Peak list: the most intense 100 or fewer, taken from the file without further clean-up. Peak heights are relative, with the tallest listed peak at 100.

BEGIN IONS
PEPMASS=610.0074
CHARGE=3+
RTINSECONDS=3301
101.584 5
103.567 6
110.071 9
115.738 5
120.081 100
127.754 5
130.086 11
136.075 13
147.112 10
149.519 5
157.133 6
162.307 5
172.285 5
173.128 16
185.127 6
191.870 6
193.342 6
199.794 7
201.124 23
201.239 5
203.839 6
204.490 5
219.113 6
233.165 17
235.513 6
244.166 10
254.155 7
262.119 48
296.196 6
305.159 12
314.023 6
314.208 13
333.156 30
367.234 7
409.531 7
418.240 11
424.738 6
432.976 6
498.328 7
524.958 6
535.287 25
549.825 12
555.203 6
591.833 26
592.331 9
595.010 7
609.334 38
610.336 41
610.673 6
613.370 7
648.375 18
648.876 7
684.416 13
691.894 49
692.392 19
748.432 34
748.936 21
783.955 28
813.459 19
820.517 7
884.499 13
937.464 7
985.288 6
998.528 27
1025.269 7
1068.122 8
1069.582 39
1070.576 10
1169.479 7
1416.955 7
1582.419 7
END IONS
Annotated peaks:
  120.081 imm F
  130.086 y1-NH3+
  147.112 y1+
  157.133 internal AL-CO
  173.128 internal LS-CO
  185.127 internal AL
  201.124 internal LS
  219.113 internal FA
  244.166 y2+
  262.119 b3+
  296.196 internal LSL-H2O
  305.159 a4+
  314.208 internal LSL
  333.156 b4+
  535.287 y11++
  591.833 y12++
  592.331 y12++ isotope
  613.370 y6+
  648.375 y13++
  648.876 y13++ isotope
  684.416 y7+
  691.894 y14++
  692.392 y14++ isotope
  748.432 y15++
  748.936 y15++ isotope
  783.955 y16++
  813.459 y8+
  884.499 y9+
  998.528 y10+
  1069.582 y11+
  1070.576 y11+ isotope
Proposed peptides:
1. GGFALSLLANAEAAARAPK (99%)
Formula: C81H134N24O24
Intensity explained: 66%
Bonds covered: 13 of 18
Protein match: Junctophilin-2 (JPH2, Q9BR39)
Protein positions: 198-216
Species: Homo sapiens
Neutral mass: 1827.000 Da

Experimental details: This one is from Homo sapiens. Proteolysis was carried out with trypsin. Acquired with HCD fragmentation.